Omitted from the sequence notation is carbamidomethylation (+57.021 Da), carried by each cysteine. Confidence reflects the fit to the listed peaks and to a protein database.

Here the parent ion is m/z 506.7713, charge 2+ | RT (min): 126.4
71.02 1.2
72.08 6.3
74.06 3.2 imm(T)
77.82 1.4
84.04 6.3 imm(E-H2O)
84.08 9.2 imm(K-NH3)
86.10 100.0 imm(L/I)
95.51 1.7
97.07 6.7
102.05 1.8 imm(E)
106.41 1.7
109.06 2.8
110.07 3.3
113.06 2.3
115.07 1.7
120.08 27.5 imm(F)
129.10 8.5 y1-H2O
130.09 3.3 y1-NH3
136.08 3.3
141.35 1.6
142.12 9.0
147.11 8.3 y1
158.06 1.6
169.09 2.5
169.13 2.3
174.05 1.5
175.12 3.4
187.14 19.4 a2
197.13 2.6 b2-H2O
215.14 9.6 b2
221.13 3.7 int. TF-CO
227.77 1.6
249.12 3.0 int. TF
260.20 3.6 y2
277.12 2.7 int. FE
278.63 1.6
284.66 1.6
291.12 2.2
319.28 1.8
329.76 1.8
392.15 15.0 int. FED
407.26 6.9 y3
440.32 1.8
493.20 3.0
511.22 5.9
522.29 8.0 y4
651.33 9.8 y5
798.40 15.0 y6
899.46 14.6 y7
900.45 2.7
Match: ITFEDFLK
Probability: 0.99
Runners-up: none
Modifications: none; Chemical formula: C49H73N9O14; Error: +0.3 ppm; Intensity explained: 78%; Bonds covered: 7 of 7; Protein: Band 7 domain-containing protein (MEDL_38768, A0A8S3T469); Position in protein: 269-276

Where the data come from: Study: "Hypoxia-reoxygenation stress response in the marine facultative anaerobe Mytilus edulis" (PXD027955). Species of origin: Mytilus edulis. Sample conditions: material: digestive gland mitochondria; extract: phosphoprotein enrichment; treatment: normoxic control. Enzymatic digestion was performed using trypsin. Spectrometer: Q Exactive.